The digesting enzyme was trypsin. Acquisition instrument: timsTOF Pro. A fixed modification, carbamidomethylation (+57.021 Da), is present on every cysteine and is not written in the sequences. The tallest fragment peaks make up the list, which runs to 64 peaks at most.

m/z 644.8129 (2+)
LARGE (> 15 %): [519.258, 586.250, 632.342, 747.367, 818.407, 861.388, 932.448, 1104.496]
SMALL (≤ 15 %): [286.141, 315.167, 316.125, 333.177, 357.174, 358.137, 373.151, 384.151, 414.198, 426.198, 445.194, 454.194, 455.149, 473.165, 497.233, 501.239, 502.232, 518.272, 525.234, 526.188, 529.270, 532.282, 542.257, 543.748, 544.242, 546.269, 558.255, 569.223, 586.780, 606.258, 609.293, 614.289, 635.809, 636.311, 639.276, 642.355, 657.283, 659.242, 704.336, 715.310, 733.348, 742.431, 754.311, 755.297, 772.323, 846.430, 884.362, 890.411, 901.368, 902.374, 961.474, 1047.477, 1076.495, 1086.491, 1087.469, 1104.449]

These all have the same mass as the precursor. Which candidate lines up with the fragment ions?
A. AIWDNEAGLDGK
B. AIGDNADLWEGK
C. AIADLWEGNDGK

B, namely AIGDNADLWEGK. b and y ion matches: 2 for A, 12 for B and 2 for C.

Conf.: secure
Labelled peaks: 333.177 = y3; 519.258 = y4; 632.342 = y5; 747.367 = y6; 818.407 = y7; 932.448 = y8; 1047.477 = y9; 1104.496 = y10; 609.293 = y11 2+; 357.174 = b4; 542.257 = b6; 657.283 = b7; 315.167 = y3-H2O; 502.232 = y4-NH3; 1086.491 = y10-H2O; 1087.469 = y10-NH3; 543.748 = y10-H2O 2+; 544.242 = y10-NH3 2+; 454.194 = b5-NH3; 525.234 = b6-NH3; 639.276 = b7-H2O; 635.809 = p-H2O 2+; 286.141 = internal-IGD; 358.137 = internal-GDNA; 373.151 = internal-WEG; 414.198 = internal-NADL